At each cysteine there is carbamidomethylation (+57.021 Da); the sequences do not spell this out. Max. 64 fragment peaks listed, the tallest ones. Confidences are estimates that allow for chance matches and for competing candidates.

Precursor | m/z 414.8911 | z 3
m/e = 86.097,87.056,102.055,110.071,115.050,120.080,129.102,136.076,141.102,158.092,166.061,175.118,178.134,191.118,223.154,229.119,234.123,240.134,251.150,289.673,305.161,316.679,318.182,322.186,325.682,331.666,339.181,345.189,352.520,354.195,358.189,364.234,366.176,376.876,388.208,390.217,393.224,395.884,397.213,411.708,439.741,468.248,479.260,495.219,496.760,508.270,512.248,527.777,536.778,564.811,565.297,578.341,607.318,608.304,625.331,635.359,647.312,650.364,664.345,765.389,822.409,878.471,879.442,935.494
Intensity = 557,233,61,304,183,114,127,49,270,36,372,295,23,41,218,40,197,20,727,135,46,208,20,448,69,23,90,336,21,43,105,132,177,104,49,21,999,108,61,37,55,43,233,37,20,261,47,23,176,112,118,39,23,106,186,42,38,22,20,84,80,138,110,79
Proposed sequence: IHLDEK[+114.0429]AFR (99%)
PTMs: a diglycine remnant of ubiquitin on K6
Formula: C55H87N17O16
Monoisotopic mass: 1241.6517 Da
Precursor mass error: -0.2 ppm
Explained intensity: 50%
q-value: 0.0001
Source protein: Transaldolase (Taldo1, Q93092)
Residues: 287-295
Annotated peaks:
86.10 → imm(L/I)
102.06 → imm(E)
110.07 → imm(H)
120.08 → imm(F)
158.09 → y1-NH3+
175.12 → y1+
223.15 → a2+
229.12 → int. LD
240.13 → b4++
251.15 → b2+
305.16 → y2-NH3+
318.18 → y4++
322.19 → y2+
364.23 → b3+
366.18 → int. HLD
393.22 → y3+
479.26 → b4+
495.22 → int. HLDE
496.76 → y7++
608.30 → b5+
635.36 → y4+

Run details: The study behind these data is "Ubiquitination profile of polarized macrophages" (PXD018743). Sampled organism(s): Mus musculus. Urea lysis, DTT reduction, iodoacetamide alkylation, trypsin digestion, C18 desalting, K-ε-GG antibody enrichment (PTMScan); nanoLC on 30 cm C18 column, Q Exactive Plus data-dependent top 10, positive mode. Experimental condition: material: macrophages; treatment: lipopolysaccharide; extract: K-ε-GG ubiquitin remnant peptide enrichment. Digestion protease: trypsin. The data were collected using HCD fragmentation.